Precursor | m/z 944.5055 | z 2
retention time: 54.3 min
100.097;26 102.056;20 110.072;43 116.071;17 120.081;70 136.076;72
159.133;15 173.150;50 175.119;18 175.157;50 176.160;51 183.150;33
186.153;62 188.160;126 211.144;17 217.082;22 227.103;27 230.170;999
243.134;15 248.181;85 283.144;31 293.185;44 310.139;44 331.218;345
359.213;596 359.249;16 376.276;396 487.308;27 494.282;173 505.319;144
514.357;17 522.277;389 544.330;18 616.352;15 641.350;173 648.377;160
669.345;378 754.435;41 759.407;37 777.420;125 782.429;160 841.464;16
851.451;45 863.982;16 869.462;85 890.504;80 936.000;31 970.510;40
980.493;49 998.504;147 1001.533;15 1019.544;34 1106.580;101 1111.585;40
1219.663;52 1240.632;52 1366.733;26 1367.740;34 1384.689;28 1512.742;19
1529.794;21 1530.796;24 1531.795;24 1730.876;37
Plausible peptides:
1. [TMT6plex]-EYFLSEIEE[Methyl]EK[TMT6plex] 0.90
Modifications: a TMT 6/10/11-plex tag on the N-terminus, methylation on E9 and a TMT 6/10/11-plex tag on K11
Formula: C81[13C]8H136N14[15N]2O28
Monoisotopic mass: 1886.9919 Da
Share of listed intensity explained: 85%
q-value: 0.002
Explained peaks: 102.056: immonium E, 120.081: immonium F, 136.076: immonium Y, 217.082: internal SE, 230.170: whole tag, 243.134: internal EI, 331.218: a(1), 359.213: b(1), 359.249: y(1)-NH3, 376.276: y(1), 487.308: y(2)-H2O, 494.282: a(2), 505.319: y(2), 522.277: b(2), 641.350: a(3), 648.377: y(3), 669.345: b(3), 754.435: a(4), 759.407: y(4)-H2O, 777.420: y(4), 782.429: b(4), 841.464: a(5), 851.451: b(5)-H2O, 869.462: b(5), 890.504: y(5), 970.510: a(6), 980.493: b(6)-H2O, 998.504: b(6), 1001.533: y(6)-H2O, 1019.544: y(6), 1106.580: y(7), 1111.585: b(7), 1219.663: y(8), 1240.632: b(8), 1366.733: y(9), 1367.740: y(9) M+1, 1512.742: b(10), 1529.794: y(10), 1530.796: y(10) M+1, 1531.795: y(10) M+2

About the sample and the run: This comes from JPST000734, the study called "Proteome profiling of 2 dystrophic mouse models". This sample is of Mus musculus origin. The proteins underwent trypsin digestion. Acquired on Q Exactive with HCD.